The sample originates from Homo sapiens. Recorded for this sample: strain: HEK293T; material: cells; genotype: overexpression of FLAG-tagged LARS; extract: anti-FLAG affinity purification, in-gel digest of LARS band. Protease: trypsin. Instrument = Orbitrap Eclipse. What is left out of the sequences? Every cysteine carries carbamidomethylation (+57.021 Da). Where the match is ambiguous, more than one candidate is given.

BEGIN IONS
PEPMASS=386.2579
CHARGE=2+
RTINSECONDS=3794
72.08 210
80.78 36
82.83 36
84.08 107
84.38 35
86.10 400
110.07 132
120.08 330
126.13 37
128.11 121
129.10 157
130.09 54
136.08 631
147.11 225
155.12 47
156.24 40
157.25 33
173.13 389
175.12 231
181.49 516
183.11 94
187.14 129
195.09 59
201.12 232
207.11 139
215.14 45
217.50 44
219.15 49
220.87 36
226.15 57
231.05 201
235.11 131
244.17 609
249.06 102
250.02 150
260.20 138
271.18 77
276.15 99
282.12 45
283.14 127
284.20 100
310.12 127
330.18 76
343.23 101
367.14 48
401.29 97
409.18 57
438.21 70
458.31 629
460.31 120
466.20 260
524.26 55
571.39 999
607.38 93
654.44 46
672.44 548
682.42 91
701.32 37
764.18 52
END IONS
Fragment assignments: 72.08 [imm. V], 86.10 [imm. L/I], 173.13 [a2], 175.12 [y1], 183.11 [b2-H2O], 201.12 [b2], 271.18 [y2-NH3], 284.20 [int LGL], 401.29 [y3], 458.31 [y4], 571.39 [y5], 672.44 [y6]
Peptide: VTLGLIR [98%]
Mods: none | Elemental formula: C35H66N10O9 | Monoisotopic mass: 770.5014 Da | Share of listed intensity explained: 40% | Backbone bonds with an ion: 5 of 6 | Protein match: Exosome complex component RRP40 (EXOSC3, Q9NQT5) | Species: Homo sapiens | Order not fixed by the main ion series: none